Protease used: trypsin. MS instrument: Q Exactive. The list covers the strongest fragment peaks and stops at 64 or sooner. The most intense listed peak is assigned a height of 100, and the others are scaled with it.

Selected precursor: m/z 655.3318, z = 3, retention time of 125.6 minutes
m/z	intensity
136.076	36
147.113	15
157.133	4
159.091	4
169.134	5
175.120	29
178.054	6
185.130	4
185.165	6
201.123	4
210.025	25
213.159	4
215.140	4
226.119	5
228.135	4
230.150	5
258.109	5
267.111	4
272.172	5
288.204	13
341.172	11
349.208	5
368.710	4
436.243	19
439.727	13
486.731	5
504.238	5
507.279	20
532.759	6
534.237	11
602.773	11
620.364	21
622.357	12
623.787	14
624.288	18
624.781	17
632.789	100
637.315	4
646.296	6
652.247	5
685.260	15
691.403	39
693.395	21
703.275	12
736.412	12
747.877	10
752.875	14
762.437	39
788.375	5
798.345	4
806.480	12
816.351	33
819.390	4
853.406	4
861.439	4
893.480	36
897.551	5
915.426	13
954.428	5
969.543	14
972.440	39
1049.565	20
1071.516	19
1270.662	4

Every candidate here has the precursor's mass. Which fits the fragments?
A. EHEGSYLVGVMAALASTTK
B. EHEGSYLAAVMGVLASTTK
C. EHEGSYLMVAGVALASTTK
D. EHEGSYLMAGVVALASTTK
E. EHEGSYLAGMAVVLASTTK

EHEGSYLVGVMAALASTTK, listed as A. The counts of b and y ions that match are 16 for A, 8 for B, 9 for C, 9 for D and 8 for E.

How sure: almost certain, 99%
What each peak is: 136.076 imm Y, 147.113 y1, 157.133 int AL-CO, 185.130 int AL, 185.165 int LV-CO, 213.159 int LV, 230.150 y2-H2O, 267.111 b2, 349.208 y3, 436.243 y4, 486.731 b9(2+), 507.279 y5, 620.364 y6, 622.357 y13-H2O(2+), 685.260 b6-H2O, 691.403 y7, 703.275 b6, 762.437 y8, 798.345 b7-H2O, 816.351 b7, 893.480 y9, 915.426 b8, 954.428 b9-H2O, 972.440 b9, 1049.565 y11, 1071.516 b10